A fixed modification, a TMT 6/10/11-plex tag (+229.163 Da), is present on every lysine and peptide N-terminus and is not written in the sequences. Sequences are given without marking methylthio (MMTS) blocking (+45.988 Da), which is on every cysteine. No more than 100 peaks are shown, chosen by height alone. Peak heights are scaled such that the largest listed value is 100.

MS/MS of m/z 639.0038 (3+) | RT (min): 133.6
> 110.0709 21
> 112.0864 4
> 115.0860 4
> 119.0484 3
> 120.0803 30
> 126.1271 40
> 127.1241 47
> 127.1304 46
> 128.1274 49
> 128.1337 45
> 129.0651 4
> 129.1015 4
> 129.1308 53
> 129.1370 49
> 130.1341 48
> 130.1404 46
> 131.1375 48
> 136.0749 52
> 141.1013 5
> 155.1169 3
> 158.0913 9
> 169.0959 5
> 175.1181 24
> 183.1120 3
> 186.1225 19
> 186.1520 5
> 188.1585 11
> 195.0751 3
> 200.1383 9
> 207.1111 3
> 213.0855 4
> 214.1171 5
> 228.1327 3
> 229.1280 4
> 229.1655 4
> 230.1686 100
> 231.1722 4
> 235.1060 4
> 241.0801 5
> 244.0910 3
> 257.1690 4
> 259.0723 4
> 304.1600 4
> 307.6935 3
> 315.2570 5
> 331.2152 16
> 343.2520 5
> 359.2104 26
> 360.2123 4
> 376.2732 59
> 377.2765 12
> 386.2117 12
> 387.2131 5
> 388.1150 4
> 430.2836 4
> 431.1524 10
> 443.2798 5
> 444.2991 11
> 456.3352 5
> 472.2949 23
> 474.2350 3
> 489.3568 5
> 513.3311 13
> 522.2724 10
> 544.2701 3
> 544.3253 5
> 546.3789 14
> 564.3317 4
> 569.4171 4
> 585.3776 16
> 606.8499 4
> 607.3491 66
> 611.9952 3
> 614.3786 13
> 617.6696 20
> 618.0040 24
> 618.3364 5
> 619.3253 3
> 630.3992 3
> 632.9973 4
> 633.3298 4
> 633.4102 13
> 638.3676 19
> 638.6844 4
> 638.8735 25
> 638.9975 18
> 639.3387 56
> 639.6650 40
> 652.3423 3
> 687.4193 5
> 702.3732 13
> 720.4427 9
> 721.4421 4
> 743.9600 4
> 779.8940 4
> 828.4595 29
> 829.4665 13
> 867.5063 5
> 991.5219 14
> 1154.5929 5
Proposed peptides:
1) ELLQDYYM[Oxidation]THK, very high, 99%
Modifications: oxidation on M8; Calculated monoisotopic mass: 1913.9963 Da; Precursor error: -3.5 ppm; Share of listed intensity explained: 63%; Observed mass: 1913.990 Da; Residues the ladder does not order: Q4-D5
Peaks accounted for:
y1	376.2732
y2	513.3311
y2^2+	257.1690
y3	614.3786
y3^2+	307.6935
y6^2+	544.2701
b1	359.2104
b2	472.2949
b3	585.3776
b5	828.4595
b6	991.5219
b7	1154.5929
a1	331.2152
a2	444.2991
precursor-CH4SO^3+	617.6696
precursor-H2O^3+	632.9973
precursor^3+	638.9975
imm(H)	110.0709
imm(Y)	136.0749
cleaved tag	230.1686
tag reporter	126.1271
tag reporter	127.1241
tag reporter	127.1304
tag reporter	128.1274
tag reporter	128.1337
tag reporter	129.1308
tag reporter	129.1370
tag reporter	130.1341
tag reporter	130.1404
tag reporter	131.1375
cleaved tag isotope	231.1722
b1 isotope	360.2123
y1 isotope	377.2765
precursor-CH4SO^3+ isotope	618.0040
precursor-CH4SO^3+ 2nd isotope	618.3364
precursor-H2O^3+ isotope	633.3298
b5 isotope	829.4665

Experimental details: Species listed for the study: Mus musculus and Rattus norvegicus. The study asks how soluble guanylyl cyclase (GC1) alpha subunit transfers nitrosothiols to other proteins (transnitrosation) under oxidative stress, including to oxidized thioredoxin 1 and RhoA. Cysteine S-nitrosation targets were identified by TMT-labelled quantitative proteomics with biotin-switch enrichment of modified peptides. Proteolysis: trypsin. The spectra were recorded on Q Exactive HF.